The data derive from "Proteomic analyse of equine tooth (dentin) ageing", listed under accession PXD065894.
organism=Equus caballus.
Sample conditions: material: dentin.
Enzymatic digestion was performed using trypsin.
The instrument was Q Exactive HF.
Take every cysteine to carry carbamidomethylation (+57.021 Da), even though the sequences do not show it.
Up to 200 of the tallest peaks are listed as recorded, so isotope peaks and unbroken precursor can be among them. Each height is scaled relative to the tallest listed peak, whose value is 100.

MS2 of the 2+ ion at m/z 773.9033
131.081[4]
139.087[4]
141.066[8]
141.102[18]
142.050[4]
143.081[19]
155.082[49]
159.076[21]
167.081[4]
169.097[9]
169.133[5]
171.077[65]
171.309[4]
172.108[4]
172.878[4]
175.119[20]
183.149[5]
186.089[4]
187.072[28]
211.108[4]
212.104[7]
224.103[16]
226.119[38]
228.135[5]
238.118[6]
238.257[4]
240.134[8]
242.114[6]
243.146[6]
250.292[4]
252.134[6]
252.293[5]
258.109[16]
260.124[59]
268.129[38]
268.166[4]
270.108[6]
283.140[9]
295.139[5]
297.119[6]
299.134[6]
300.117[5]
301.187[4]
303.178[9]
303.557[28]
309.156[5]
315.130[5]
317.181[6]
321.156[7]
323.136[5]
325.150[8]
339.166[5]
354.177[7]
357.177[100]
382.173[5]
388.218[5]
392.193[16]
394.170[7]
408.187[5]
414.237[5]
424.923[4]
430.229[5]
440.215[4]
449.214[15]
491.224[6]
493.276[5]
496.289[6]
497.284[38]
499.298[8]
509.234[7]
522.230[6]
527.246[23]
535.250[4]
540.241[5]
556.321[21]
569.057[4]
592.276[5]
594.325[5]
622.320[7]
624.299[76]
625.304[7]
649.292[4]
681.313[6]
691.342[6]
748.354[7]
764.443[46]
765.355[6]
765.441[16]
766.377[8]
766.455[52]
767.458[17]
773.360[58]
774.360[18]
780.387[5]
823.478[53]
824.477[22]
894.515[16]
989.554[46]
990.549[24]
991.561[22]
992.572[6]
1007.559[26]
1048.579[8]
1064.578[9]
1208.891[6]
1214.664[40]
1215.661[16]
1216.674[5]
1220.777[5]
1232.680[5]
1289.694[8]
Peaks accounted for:
159.076	a2
175.119	y1
187.072	b2
226.119	AGP internal
228.135	VGA internal
242.114	AGP[Oxidation] internal
258.109	b3
268.166	GPI internal
283.140	GPAG internal
297.119	b4-H2O
299.134	GP[Oxidation]AG internal
303.178	y3
315.130	b4
339.166	PAGP[Oxidation] internal
394.170	b5-H2O
499.298	y5
522.230	b7-H2O
540.241	b7
556.321	y6
766.455	y8
767.458	y8 13C
823.478	y9
824.477	y9 13C
894.515	y10
1007.559	y11
1064.578	y12
1232.680	y14
1289.694	y15
Candidate peptides:
  GEAGPAGP[Oxidation]AGPIGPVGAR | strong, 90%
Mods: oxidation on P8
Theoretical neutral mass: 1545.7900 Da
Precursor error: +1.4 ppm
Intensity explained: 27%
Bonds covered: 12 of 17
Protein: Collagen type I alpha 1 chain (COL1A1, A0A9L0RB71)
Position in protein: 1058-1075
Taxon: Equus caballus
Residues the ladder does not order: G1-E2, P5-A6, P11-I12, P14-V15, G16-A17